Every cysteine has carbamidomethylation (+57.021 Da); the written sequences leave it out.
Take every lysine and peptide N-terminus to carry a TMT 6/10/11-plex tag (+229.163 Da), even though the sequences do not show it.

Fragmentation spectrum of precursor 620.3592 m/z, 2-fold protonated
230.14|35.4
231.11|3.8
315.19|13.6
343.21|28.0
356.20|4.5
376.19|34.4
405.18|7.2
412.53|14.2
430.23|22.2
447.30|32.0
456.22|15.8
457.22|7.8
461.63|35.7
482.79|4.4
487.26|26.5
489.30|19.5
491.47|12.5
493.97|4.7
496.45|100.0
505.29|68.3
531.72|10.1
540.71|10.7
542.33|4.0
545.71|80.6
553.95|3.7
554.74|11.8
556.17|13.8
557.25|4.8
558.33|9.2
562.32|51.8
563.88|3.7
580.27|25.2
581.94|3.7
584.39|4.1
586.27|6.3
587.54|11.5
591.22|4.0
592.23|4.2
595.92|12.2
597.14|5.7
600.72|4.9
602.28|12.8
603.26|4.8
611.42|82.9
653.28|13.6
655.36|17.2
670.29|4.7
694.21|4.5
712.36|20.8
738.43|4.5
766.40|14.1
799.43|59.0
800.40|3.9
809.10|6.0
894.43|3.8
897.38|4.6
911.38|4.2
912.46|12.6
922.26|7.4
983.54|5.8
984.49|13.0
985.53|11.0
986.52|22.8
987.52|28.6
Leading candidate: LSGPS(+79.97)LK
Conf.: firm
PTMs: phosphorylation on S5
Chemical formula: C47[13C]8H97N10[15N]2O17P
Error: -0.2 ppm
Matched intensity: 33%
Source protein: Neuroblast differentiation-associated protein AHNAK (AHNAK, Q09666)
Measured neutral mass: 1238.704 Da
Assignments:
ion	m/z
a1+	315.19
b1+	343.21
y1+	376.19
b2+	430.23
b3+	487.26
y2+	489.30
y3-H3PO4+	558.33
b4+	584.39
parent-H2O++	611.42
b5-H3PO4+	653.28
y4-H3PO4+	655.36
y5-H3PO4+	712.36
b6-H3PO4+	766.40
y6-H3PO4+	799.43
y6-H3PO4+ iso1	800.40
y6+	897.38

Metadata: Source species: Homo sapiens. What were the spectra measured on? Orbitrap Fusion. Expect fragment mass errors of up to 0.5 m/z.